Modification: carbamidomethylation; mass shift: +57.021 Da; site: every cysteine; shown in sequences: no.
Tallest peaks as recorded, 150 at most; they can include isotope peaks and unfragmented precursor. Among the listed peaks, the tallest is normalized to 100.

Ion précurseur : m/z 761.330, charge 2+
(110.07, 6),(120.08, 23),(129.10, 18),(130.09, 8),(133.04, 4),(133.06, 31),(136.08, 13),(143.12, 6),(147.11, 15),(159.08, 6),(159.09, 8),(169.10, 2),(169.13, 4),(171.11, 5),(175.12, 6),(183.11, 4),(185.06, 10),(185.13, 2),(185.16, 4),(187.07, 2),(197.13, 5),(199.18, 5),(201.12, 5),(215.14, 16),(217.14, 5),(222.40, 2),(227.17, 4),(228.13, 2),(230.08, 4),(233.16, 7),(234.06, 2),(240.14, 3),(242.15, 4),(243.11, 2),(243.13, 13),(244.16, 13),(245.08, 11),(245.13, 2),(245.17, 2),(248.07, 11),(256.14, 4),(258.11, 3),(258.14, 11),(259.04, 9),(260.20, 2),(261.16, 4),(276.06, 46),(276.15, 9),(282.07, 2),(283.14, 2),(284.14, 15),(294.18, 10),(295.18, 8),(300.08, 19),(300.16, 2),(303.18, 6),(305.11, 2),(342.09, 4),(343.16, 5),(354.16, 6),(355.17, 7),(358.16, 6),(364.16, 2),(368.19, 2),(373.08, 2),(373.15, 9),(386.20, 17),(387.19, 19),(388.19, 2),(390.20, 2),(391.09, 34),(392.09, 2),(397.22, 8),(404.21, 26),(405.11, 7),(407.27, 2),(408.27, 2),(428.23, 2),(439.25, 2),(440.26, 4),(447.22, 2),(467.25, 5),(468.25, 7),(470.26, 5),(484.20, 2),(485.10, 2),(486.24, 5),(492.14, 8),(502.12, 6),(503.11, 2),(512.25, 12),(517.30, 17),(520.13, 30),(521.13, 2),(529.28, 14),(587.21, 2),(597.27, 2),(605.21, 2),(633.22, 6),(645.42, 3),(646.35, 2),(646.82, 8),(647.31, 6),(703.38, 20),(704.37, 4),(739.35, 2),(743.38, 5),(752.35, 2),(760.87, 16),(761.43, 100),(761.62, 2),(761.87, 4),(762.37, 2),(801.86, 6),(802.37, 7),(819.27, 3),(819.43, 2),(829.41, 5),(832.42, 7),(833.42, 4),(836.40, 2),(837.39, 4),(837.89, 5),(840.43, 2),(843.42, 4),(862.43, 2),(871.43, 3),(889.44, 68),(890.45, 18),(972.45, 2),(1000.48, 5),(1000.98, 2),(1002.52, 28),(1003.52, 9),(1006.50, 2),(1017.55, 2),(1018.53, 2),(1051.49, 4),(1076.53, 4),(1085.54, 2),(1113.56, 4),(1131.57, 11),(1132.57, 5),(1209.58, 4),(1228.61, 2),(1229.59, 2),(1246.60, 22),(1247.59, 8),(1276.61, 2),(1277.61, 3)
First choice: DCDELGEWIQEK, 0.99
PTMs: only the fixed ones; Elemental formula: C64H96N16O25S; Monoisotopic mass: 1520.6453 Da; Explained intensity: 51%; Bonds covered: 10 of 11; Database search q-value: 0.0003; Protein: Spectrin beta chain (PSYICH_LOCUS1264, A0A9P0CIG6); Protein positions: 1282-1293; Taxon: Psylliodes chrysocephalus; Order not fixed by the main ion series: D1-C2
Matched peaks: [(889.44, "y7"), (276.06, "b2"), (391.09, "b3"), (520.13, "b4"), (1002.52, "y8"), (404.21, "y3"), (1246.60, "y10"), (703.38, "y5"), (387.19, "y3-NH3"), (890.45, "y7 iso1"), (129.10, "y1-H2O"), (517.30, "y4"), (386.20, "y3-H2O"), (215.14, "EL-CO internal"), (147.11, "y1"), (243.13, "EL internal"), (248.07, "a2"), (258.14, "y2-H2O"), (1131.57, "y9"), (245.08, "DE internal"), (373.15, "GEW internal"), (276.15, "y2"), (1003.52, "y8 iso1"), (159.09, "W immonium"), (492.14, "a4"), (130.09, "y1-NH3"), (1247.59, "y10 iso1"), (832.42, "y6"), (405.11, "CDE internal"), (358.16, "DEL internal"), (633.22, "b5"), (502.12, "b4-H2O"), (143.12, "LG-CO internal"), (159.08, "GE-CO internal"), (486.24, "LGEW internal"), (171.11, "LG internal"), (1132.57, "y9 iso1"), (1113.56, "y9-H2O"), (833.42, "y6 iso1"), (242.15, "IQ internal"), (133.04, "C(cam) immonium"), (871.43, "y7-H2O"), (258.11, "QE internal"), (819.27, "b7"), (521.13, "b4 iso1"), (373.08, "b3-H2O"), (187.07, "GE internal"), (428.23, "WIQ internal"), (392.09, "b3 iso1"), (388.19, "y3-NH3 iso1")]

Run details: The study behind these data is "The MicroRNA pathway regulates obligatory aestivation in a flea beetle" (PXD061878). Source species: Psylliodes chrysocephalus. Sample details: material: whole body, adult females (pool of 4). The digesting enzyme was trypsin. The mass spectrometer used was Q Exactive, with HCD as the fragmentation method.